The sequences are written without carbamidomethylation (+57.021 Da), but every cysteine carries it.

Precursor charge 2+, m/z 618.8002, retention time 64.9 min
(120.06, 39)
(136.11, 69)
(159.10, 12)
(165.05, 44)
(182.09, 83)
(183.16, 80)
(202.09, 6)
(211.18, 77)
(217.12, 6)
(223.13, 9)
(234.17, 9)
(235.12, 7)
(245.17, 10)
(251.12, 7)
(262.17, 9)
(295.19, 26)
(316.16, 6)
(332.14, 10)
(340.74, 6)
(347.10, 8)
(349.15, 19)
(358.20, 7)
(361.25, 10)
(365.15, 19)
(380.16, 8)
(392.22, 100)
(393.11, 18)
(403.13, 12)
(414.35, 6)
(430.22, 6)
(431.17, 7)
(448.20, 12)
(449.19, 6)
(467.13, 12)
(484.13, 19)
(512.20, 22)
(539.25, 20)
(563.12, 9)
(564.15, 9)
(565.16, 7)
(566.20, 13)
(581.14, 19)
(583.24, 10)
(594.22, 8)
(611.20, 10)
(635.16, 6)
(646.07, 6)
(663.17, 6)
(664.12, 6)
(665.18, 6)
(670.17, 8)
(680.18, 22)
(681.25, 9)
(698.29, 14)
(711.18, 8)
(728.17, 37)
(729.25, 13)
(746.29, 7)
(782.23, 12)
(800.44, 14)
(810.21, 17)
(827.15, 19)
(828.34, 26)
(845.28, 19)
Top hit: YSNFVSFPLY (prob. 99%)
Modifications: none | Elemental formula: C62H81N11O16 | Monoisotopic mass: 1235.5863 Da | Mass error: -0.3 ppm | Intensity explained: 39% | Source protein: Heat shock protein 75 kDa, mitochondrial (TRAP1, Q12931) | Species: Homo sapiens | Stretches of unproven order: Y1-S2
What each peak is:
182.09 → y1
295.19 → y2
392.22 → y3
539.25 → y4
251.12 → b2
365.15 → b3
512.20 → b4
611.20 → b5
698.29 → b6
845.28 → b7
347.10 → b3-18
594.22 → b5-17
828.34 → b7-17
223.13 → a2
484.13 → a4
583.24 → a5
120.06 → F immonium
393.11 → y3 isotope

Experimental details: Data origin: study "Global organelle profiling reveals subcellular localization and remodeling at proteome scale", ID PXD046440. Species listed for the study: Homo sapiens and Human coronavirus OC43. Sample details: strain: HEK293; material: cells. The peptides result from digestion with trypsin. Setup: Orbitrap Fusion Lumos, HCD. The fragment scans are low resolution (about ±0.5 m/z).